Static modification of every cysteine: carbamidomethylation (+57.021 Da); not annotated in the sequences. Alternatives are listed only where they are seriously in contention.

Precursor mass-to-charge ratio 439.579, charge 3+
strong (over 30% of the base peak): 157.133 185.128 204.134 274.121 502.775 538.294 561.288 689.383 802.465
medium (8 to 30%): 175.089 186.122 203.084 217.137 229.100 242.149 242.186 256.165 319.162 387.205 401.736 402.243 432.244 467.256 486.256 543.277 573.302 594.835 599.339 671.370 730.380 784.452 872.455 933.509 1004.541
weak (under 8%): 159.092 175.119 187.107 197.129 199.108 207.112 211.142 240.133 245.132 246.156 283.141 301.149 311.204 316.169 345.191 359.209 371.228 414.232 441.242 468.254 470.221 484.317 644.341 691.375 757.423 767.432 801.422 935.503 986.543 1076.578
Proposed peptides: {"GAIAAMLKELDGK": "high"}
Mods: none
Intensity explained: 84%
Bond coverage: 10 of 12
Protein's organism: Ruegeria pomeroyi
Order not shown by the fragments: G1-A2, G12-K13
Fragment ions:
157.13	AI-CO internal
175.09	AM-CO internal
185.13	AI internal
186.12	y2-H2O
187.11	y2-NH3
203.08	AM internal
204.13	y2
217.14	ML-CO internal
242.15	b3
242.19	LK internal
245.13	ML internal
256.17	AIA internal
274.12	AAM internal
301.15	y3-H2O
316.17	AML internal
319.16	y3
345.19	y6++
371.23	LKE internal
387.21	IAAM internal
401.74	y7++
414.23	y4-H2O
432.24	y4
467.26	y8++
486.26	KELD internal
502.78	y9++
538.29	y10++
543.28	y5-H2O
561.29	y5
594.84	y11++
671.37	y6-H2O
689.38	y6
784.45	y7-H2O
802.47	y7
933.51	y8
1004.54	y9

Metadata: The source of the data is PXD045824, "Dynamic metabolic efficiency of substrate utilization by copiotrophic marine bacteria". The study's record names Alteromonas macleodii and Ruegeria pomeroyi DSS-3. Sample conditions: strain: DSS-3; material: cells; medium: acetate. The protein sample was treated with trypsin for digestion. The peptides were measured on Orbitrap Fusion.